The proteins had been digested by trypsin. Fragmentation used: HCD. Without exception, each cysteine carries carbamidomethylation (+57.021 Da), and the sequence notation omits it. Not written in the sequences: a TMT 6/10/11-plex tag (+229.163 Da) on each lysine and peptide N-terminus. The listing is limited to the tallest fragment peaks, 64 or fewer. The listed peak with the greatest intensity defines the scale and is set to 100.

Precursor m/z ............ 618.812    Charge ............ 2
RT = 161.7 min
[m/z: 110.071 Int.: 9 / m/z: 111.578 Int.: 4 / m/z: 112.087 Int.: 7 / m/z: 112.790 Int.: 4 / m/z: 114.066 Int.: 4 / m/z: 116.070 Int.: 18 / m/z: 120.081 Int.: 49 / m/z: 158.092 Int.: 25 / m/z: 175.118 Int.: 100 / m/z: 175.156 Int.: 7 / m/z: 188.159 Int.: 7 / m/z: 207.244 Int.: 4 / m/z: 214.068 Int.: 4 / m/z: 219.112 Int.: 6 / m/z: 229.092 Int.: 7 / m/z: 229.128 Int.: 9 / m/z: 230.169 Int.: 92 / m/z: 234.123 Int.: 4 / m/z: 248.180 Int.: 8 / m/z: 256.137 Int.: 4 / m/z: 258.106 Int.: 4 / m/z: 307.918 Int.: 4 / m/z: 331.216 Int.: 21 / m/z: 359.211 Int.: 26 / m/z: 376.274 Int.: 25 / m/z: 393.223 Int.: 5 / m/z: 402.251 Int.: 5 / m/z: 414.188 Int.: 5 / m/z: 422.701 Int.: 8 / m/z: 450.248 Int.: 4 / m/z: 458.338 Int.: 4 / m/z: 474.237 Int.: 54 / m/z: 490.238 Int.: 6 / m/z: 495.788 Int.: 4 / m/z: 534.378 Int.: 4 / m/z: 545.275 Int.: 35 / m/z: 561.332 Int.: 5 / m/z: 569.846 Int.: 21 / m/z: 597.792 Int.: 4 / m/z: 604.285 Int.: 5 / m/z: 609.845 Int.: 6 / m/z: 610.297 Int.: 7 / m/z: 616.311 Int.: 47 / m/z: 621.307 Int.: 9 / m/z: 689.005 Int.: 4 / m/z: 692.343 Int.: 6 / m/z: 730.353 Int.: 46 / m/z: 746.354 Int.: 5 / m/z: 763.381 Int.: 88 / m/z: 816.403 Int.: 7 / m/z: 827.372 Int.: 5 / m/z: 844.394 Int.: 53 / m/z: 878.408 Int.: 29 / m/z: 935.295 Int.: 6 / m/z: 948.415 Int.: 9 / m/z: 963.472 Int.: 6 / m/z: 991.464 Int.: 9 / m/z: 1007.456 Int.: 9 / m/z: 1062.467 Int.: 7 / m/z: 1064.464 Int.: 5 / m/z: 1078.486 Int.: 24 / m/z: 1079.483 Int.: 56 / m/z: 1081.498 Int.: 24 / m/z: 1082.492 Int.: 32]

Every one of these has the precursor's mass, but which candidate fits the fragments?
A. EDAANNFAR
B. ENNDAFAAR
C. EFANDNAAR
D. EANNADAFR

Answer: A

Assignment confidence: almost certain, 99%
Interpreted peaks:
112.087: Imm-R-NH3
120.081: Imm-F
158.092: y1-NH3
175.118: y1
219.112: FA internal
229.092: NN internal
229.128: y2-NH3
230.169: cleaved tag
258.106: DAA internal
331.216: a1
359.211: b1
393.223: y3
474.237: b2
490.238: y4-NH3
545.275: b3
604.285: y5-NH3
610.297: prec-NH3^2
616.311: b4
621.307: y5
692.343: y6
730.353: b5
746.354: y7-NH3
763.381: y7
816.403: a6
827.372: b6-NH3
844.394: b6
878.408: y8
963.472: a7
991.464: b7